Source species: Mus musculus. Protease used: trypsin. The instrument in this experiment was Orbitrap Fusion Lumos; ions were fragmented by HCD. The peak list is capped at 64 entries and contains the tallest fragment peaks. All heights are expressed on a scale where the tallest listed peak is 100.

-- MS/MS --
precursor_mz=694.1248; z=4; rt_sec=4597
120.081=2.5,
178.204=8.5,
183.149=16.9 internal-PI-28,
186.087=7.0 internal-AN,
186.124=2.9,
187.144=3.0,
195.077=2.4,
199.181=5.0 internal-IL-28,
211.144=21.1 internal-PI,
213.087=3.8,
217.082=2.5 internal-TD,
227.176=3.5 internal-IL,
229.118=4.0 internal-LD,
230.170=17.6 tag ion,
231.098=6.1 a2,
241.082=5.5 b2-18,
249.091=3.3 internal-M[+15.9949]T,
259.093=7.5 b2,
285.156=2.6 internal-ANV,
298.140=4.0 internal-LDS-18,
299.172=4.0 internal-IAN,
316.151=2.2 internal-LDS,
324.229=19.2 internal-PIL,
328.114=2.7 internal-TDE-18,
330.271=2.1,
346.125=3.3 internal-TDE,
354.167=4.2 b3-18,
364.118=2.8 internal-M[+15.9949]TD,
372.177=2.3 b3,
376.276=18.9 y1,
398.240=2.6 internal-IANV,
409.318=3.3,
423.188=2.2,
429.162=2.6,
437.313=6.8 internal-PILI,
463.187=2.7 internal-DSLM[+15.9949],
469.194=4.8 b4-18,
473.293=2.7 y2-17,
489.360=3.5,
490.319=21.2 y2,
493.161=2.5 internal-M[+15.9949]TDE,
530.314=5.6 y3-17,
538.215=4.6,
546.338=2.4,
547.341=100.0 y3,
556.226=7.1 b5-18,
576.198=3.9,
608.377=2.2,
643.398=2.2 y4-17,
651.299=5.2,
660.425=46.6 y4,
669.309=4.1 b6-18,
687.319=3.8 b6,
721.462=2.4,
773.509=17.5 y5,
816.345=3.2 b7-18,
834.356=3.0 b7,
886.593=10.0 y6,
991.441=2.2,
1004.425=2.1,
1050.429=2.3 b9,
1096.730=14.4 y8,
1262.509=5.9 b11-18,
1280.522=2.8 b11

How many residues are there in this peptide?
A total of 23 residues.

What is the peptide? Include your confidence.
1. EELDSLM[+15.9949]TDETIANVPILILGNK[+229.1629] (0.99)

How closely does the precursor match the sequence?
Taking 694.1240 as the calculated m/z, the error equals +1.1 ppm.

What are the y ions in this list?
y1, y2, y3, y4, y5, y6 and y8.

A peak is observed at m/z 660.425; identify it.
m/z 660.425: y4, the last 4 residues (LGNK), charge 1+.

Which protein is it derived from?
Small COPII coat GTPase SAR1B (Sar1b, Q9CQC9), residues 113 to 135.